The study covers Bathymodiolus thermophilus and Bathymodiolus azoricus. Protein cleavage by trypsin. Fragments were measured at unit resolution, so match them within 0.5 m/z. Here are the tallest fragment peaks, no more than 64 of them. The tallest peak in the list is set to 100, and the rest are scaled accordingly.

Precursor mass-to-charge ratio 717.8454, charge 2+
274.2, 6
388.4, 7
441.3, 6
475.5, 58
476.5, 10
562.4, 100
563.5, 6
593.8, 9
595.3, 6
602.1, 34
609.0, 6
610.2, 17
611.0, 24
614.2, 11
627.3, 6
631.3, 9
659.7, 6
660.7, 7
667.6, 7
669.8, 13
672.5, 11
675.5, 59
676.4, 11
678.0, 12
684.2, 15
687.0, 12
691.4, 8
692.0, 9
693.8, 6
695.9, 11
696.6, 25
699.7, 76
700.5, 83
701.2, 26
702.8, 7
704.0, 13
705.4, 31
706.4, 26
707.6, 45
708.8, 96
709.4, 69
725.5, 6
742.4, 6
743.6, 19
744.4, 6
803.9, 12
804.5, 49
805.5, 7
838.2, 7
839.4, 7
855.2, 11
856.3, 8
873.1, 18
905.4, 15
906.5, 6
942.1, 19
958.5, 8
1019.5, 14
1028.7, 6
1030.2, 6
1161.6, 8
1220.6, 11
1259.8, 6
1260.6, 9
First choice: VDSNNTELSSNVR
Confidence: 99%
Modified residues: none
Molecular formula: C56H95N19O25
Monoisotopic mass: 1433.6746 Da
Mass error: +1.1 ppm
Matched intensity: 40%
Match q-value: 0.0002
Precursor neutral mass: 1433.676 Da
Stretches of unproven order: V1-D2, S3-N4, S10-N11
Matched peaks: y5 (562.4), precursor-H2O²⁺ (708.8), y6 (675.5), y4 (475.5), y7 (804.5), y11²⁺ (611.0), y8 (905.4), y9 (1019.5), y6 13C (676.4), y11 (1220.6), b6-NH3 (614.2), y4 13C (476.5), b6 (631.3), b12 (1260.6), b11 (1161.6), y7 13C (805.5), y5 13C (563.5), b7-H2O (742.4), y8 13C (906.5)